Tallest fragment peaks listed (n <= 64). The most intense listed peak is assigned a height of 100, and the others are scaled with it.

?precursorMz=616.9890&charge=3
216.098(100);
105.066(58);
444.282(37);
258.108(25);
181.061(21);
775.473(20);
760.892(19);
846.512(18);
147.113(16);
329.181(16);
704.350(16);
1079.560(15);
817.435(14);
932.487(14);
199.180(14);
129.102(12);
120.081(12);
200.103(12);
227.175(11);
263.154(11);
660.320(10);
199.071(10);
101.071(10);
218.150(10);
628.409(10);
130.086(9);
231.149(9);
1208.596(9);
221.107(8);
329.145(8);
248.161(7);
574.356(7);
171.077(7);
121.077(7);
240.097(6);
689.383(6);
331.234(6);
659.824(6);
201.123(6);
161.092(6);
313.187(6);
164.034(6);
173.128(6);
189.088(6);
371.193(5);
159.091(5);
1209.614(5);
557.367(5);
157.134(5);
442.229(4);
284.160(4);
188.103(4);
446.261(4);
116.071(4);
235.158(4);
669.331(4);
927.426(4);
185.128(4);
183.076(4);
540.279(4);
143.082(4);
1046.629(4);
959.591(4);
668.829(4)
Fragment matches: 147.113 is y_1 +K, 218.150 is y_2 +A, 331.234 is y_3 +L, 446.261 is y_4 +D, 574.356 is y_5 +K, 689.383 is y_6 +D, 932.487 is y_8 +GW, 1079.560 is y_9 +F, 540.279 is y_9^2, 1208.596 is y_10 +E, 668.829 is y_11^2 +Q, 704.350 is y_12^2 +A, 760.892 is y_13^2 +L, 817.435 is y_14^2 +I, 216.098 is b_2 +SQ, 329.181 is b_3 +I, 129.102 is y_1-H2O, 130.086 is y_1-NH3, 201.123 is y_2-NH3, 659.824 is y_11-H2O^2, 660.320 is y_11-NH3^2, 199.071 is b_2-NH3, 188.103 is a_2, 157.134 is int. LA-CO, 185.128 is int. LA, 199.180 is int. IL-CO, 200.103 is int. AQ, 227.175 is int. IL, 240.097 is int. QE-H2O, 258.108 is int. QE, 313.187 is int. LAQ, 329.145 is int. AQE, 442.229 is int. LAQE, 101.071 is imm(Q), 120.081 is imm(F), 159.091 is imm(W), 669.331 is y_11^2 isotope
Potential peptides:
#1 SQILAQEFGWDKDLAK, probability 99%
Modified residues: none | Molecular formula: C84H129N21O26 | Error: +1.8 ppm | Bonds covered: 13 of 15 | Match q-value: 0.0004 | Neutral mass: 1847.945 Da | Order not shown by the fragments: S1-Q2, G9-W10
Probably mixed in: STSLAFAIPVTK, 2+, precursor 617.86. Ions: 189.088 is b_2, 248.161 is y_2, 444.282 is y_4, 557.367 is y_5, 775.473 is y_7, 846.512 is y_8, 959.591 is y_9, 1046.629 is y_10

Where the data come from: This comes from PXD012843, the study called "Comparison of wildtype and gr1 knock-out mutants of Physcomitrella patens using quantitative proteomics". Sample organism: Physcomitrium patens. Sample conditions: material: protonema; treatment: low light; mixed genotypes: wild type background (plastid roGFP2 sensor line) and gr1 knockout. Digestion of the proteins employed trypsin. How were the spectra acquired? On Q Exactive, using HCD.